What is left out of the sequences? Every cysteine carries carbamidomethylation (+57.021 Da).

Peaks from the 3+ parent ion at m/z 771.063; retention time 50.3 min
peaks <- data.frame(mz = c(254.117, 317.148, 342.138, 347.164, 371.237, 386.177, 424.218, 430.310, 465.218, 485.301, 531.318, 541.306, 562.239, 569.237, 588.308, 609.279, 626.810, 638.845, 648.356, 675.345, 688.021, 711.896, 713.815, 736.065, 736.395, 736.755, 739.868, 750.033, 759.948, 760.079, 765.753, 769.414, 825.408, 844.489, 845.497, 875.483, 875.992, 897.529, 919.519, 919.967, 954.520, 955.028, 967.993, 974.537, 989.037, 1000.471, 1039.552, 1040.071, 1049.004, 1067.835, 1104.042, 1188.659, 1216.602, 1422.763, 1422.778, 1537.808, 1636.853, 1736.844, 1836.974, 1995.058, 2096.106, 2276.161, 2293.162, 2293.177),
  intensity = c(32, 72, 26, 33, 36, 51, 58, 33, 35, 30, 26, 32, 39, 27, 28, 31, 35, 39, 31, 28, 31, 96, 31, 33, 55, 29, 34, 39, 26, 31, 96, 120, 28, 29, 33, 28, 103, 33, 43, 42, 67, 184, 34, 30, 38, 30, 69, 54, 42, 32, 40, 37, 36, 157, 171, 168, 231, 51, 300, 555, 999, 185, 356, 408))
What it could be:
1. SQTSASLVDFSSKEGDIEAVLK	90%
Share of listed intensity explained: 53% | Source protein: Protein THYLAKOID FORMATION 1, chloroplastic (THF1, Q9SKT0) | Residues: 164-185 | Taxon: Arabidopsis thaliana
Peaks accounted for:
317.148,b_3
386.177,b_4-H2O
430.310,y_4
562.239,b_6
675.345,b_7
711.896,y_13^2
769.414,y_14^2
844.489,y_8
875.483,y_16^2
954.520,y_18^2
989.037,y_19-H2O^2
1039.552,y_20-H2O^2
1104.042,y_21-NH3^2
1188.659,y_11
1422.763,y_13
1537.808,y_14
1636.853,y_15
1836.974,y_17
1995.058,y_19
2096.106,y_20

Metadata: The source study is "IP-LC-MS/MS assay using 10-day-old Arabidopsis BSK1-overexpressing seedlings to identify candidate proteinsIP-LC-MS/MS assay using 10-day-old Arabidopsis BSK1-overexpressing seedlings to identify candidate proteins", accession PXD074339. Taxonomy: Arabidopsis thaliana. Sample details: material: seedlings; time: 10 days; extract: anti-GFP immunoprecipitation. Enzyme used for proteolysis: trypsin. Mass spectrometer: timsTOF Pro. Fragmentation method: CID.